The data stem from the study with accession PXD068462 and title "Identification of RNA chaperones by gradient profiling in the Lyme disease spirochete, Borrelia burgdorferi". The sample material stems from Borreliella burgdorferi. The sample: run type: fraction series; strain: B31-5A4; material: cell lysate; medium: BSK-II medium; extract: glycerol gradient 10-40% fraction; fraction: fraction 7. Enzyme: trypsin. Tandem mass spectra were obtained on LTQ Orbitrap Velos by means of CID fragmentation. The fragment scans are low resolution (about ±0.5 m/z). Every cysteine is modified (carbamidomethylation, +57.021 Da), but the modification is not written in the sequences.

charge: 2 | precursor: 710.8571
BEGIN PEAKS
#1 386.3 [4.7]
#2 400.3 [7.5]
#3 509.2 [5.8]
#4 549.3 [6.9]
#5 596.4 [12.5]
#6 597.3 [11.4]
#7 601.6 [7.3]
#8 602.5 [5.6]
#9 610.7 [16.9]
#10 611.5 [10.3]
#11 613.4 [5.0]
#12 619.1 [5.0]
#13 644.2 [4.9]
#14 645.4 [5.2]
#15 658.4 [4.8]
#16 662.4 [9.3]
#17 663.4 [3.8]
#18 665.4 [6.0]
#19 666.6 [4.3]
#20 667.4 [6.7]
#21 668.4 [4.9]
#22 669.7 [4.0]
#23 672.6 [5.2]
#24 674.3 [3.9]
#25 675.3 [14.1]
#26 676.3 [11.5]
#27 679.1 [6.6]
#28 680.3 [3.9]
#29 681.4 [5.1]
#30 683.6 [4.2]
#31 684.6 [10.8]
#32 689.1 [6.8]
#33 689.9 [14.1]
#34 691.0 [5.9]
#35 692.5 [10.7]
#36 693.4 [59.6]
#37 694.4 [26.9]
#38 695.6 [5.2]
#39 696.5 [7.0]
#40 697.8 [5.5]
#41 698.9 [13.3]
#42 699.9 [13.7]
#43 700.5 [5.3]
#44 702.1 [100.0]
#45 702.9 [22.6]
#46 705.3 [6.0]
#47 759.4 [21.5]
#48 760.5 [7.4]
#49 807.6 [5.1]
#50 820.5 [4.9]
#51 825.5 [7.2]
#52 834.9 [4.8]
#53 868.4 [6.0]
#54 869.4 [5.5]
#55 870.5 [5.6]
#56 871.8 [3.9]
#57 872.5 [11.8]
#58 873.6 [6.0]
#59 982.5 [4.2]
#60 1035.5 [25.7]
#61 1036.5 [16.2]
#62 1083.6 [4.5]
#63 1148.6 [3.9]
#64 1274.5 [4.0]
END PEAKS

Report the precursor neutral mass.
Mass (neutral) 1419.700 Da, computed as (m/z − 1.00728) × 2.

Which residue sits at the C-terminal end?
Lysine, K.

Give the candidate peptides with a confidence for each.
SNAIYLYSFNTK (0.99)

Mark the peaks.
509.2: y_4, 596.4: y_5, 759.4: y_6, 872.5: y_7, 1035.5: y_8, 1148.6: y_9, 610.7: y_10 2+, 667.4: y_11 2+, 386.3: b_4, 549.3: b_5, 662.4: b_6, 825.5: b_7, 645.4: b_6-NH3, 702.1: precursor-H2O 2+, 663.4: b_6 isotope, 760.5: y_6 isotope, 873.6: y_7 isotope, 1036.5: y_8 isotope

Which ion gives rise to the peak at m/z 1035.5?
The annotation at m/z 1035.5 is y_8, which stands for the last 8 residues (YLYSFNTK), charge 1+.

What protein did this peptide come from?
Oligopeptide permease periplasmic binding protein (plpC, O52616), residues 292 to 303 (not unique: other genes encoding it, 1).

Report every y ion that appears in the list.
y4, y5, y6, y7, y8, y9, y10 and y11.

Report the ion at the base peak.
m/z 702.1 is identified as precursor-H2O 2+, representing the whole peptide after loss of water.